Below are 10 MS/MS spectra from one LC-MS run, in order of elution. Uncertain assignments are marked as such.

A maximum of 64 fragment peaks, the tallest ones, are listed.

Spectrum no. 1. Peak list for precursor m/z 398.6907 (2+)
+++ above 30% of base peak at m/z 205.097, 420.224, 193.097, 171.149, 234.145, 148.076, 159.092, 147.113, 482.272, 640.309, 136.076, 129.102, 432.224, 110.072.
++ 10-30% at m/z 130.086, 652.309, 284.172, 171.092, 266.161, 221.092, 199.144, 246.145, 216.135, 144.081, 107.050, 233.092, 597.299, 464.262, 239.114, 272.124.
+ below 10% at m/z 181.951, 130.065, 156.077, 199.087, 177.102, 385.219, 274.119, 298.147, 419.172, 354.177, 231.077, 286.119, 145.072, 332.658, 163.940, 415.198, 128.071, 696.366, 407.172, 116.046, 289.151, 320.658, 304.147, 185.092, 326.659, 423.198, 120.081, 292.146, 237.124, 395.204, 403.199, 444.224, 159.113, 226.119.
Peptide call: not identified

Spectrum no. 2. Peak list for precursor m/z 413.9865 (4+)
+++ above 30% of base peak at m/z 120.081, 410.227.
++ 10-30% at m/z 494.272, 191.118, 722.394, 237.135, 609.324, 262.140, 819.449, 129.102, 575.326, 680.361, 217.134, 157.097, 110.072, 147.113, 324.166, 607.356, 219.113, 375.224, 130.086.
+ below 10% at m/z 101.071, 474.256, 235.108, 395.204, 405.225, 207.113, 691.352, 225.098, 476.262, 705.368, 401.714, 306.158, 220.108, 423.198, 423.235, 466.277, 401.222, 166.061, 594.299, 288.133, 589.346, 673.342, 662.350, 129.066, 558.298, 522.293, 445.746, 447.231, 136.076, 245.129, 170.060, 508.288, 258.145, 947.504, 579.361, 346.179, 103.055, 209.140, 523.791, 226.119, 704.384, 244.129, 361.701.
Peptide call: no confident match

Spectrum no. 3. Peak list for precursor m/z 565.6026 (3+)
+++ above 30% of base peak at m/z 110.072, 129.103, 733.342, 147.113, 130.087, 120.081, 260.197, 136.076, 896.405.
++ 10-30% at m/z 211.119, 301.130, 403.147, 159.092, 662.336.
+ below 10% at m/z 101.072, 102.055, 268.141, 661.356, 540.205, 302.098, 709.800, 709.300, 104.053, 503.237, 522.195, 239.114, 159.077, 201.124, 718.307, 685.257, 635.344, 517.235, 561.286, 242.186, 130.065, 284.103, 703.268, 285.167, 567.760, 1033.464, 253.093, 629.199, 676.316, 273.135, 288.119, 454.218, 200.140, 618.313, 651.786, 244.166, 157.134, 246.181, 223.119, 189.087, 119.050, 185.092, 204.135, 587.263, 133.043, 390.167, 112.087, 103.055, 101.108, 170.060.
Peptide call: not identified

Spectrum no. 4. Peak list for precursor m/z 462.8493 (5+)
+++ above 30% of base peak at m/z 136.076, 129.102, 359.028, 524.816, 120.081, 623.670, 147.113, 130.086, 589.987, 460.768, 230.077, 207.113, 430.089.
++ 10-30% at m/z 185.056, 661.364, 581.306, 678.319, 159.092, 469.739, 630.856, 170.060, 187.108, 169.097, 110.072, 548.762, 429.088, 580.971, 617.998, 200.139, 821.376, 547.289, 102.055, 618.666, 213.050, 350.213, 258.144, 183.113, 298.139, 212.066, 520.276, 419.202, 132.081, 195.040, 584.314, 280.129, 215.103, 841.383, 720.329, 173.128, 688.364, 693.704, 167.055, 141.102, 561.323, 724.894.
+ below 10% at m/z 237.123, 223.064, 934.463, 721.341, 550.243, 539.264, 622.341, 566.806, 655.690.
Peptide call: unassigned

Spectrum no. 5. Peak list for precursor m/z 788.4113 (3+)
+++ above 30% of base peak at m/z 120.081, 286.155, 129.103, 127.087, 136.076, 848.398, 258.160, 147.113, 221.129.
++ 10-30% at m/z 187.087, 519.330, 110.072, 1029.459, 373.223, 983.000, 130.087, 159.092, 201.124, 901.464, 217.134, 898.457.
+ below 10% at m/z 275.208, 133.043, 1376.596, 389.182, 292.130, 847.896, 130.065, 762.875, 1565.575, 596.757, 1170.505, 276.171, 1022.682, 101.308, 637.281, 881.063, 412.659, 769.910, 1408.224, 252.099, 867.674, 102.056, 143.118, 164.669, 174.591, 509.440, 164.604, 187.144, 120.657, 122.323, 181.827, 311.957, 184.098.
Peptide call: unknown

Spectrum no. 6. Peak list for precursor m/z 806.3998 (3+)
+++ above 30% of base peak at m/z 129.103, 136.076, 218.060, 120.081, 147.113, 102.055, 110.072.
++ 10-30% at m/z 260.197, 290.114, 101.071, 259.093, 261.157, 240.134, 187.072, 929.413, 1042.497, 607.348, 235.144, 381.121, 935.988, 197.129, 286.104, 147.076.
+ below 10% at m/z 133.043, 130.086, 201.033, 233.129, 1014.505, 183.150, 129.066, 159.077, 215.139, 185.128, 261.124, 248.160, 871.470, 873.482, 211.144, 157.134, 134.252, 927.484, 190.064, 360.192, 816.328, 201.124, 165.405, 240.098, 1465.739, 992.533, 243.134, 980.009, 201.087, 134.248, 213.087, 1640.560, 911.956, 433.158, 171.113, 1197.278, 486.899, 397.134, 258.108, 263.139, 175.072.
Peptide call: not identified

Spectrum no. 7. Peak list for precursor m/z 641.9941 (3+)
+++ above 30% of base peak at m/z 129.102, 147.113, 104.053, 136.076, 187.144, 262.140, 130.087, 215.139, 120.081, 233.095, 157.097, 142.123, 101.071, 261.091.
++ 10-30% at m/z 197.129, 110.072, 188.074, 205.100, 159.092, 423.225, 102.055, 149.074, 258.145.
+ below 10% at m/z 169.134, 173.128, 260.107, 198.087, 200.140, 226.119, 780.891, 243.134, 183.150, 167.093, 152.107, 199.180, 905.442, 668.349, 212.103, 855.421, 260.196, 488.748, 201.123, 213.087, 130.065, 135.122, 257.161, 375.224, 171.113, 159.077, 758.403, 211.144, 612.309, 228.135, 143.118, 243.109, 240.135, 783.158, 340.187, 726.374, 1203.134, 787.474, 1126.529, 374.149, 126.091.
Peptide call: unidentified

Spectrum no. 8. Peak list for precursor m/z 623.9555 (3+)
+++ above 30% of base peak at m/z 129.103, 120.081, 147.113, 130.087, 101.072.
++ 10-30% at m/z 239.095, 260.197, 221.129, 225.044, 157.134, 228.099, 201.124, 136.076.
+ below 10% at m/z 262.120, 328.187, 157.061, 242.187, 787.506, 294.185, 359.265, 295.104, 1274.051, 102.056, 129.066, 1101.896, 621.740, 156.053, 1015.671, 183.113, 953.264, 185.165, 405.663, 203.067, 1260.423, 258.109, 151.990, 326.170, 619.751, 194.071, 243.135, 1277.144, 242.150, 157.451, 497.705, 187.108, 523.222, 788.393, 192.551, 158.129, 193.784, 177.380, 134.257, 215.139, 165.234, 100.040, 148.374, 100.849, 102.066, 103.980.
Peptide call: not identified

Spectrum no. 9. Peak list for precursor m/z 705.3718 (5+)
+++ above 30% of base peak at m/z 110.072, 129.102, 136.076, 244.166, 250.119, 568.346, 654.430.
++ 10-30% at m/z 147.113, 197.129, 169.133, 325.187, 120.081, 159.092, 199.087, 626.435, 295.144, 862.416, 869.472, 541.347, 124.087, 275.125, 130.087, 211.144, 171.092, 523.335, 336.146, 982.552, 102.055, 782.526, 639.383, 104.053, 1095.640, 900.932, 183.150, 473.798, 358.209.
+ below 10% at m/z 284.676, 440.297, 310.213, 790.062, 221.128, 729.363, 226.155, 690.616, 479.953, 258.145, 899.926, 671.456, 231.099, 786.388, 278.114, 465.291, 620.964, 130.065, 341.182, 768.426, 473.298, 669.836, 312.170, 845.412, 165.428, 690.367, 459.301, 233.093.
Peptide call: unassigned

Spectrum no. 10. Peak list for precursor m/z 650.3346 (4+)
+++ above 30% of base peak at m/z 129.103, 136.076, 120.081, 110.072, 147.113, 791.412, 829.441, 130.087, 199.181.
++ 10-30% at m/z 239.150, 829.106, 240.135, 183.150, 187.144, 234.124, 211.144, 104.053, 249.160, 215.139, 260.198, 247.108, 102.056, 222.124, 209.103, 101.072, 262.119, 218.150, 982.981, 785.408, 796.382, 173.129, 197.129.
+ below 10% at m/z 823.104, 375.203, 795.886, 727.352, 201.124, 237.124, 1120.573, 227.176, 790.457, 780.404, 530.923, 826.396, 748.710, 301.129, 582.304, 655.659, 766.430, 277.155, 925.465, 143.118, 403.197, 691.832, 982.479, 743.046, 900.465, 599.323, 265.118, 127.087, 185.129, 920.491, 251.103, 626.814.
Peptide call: unassigned

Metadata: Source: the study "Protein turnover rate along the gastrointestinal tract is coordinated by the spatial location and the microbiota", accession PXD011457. This one is from Mus musculus. Conditions of this sample: fraction: SAX fraction pH 3. Enzyme: trypsin. How were the ions fragmented? By HCD.